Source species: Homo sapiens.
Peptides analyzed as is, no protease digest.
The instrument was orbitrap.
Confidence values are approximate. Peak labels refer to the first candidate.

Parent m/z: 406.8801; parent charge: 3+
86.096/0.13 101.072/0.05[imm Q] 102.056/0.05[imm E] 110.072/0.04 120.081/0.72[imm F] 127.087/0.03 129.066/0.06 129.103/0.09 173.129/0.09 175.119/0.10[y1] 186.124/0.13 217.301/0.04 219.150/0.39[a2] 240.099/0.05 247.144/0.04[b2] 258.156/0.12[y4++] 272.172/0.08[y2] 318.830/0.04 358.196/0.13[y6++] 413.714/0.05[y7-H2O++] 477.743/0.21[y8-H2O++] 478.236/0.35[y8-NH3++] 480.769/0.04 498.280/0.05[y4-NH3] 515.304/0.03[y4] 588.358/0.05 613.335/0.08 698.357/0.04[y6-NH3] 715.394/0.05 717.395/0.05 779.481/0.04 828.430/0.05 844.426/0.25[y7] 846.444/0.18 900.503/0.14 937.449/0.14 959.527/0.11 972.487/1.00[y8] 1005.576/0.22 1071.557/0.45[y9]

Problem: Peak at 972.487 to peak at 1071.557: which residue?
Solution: The residue mass of valine (V) is 99.068, which matches the gap of 99.070.

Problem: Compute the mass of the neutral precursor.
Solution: It is 1217.618 Da, since (m/z − 1.00728) × 3 gives that value.

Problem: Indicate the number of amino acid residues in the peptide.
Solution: Residue count: 10.

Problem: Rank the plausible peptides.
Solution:
1. FVQEAESRPR 99%

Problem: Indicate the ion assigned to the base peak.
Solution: Peak at m/z 972.487, assigned y8: the last 8 residues (QEAESRPR), charge 1+.

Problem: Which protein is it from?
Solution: Rho guanine nucleotide exchange factor 1 (ARHGEF1, Q92888), residues 539 to 548.

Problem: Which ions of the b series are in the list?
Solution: b2.